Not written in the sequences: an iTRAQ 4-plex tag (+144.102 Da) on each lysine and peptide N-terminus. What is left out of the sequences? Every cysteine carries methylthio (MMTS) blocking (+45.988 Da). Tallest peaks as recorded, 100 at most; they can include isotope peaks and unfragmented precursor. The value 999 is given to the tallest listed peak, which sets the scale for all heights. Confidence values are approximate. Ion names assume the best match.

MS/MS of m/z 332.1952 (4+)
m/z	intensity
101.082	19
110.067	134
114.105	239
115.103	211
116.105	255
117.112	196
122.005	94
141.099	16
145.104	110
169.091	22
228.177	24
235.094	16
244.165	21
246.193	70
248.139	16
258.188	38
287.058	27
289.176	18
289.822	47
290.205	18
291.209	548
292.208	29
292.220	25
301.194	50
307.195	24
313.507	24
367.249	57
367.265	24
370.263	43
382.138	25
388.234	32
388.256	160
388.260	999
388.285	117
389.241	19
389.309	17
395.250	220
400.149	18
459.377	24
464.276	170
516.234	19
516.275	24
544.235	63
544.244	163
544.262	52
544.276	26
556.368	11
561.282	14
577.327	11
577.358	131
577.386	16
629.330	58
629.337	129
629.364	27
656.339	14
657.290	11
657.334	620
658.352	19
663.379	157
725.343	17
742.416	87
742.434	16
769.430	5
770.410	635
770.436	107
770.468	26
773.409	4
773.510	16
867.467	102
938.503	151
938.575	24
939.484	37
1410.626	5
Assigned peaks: 291.21 y1 +K, 388.26 y2 +P, 556.37 y4 +PA, 258.19 b1 +L, 395.25 b2 +H, 544.24 b3 +C, 657.33 b4 +L, 770.41 b5 +I, 867.47 b6 +P, 938.50 b7 +A, 367.25 a2, 629.34 a4, 742.42 a5, 114.11 tag reporter, 115.10 tag reporter, 116.11 tag reporter, 117.11 tag reporter
Proposed peptide: LHCLIPAPK
Certainty: confident
Modifications: only the fixed ones
Monoisotopic mass: 1324.7603 Da
Mass error: -6.5 ppm
Share of listed intensity explained: 66%
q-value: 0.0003
Protein match: Probable methyltransferase PMT2 (At1g26850, B9DFI7)
Residues: 127-135
Organism: Arabidopsis thaliana
Order not shown by the fragments: none

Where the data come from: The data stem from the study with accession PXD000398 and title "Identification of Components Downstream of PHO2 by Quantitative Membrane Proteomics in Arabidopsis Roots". Organism: Arabidopsis thaliana. Proteins were digested with trypsin. Spectrometer: TripleTOF 5600.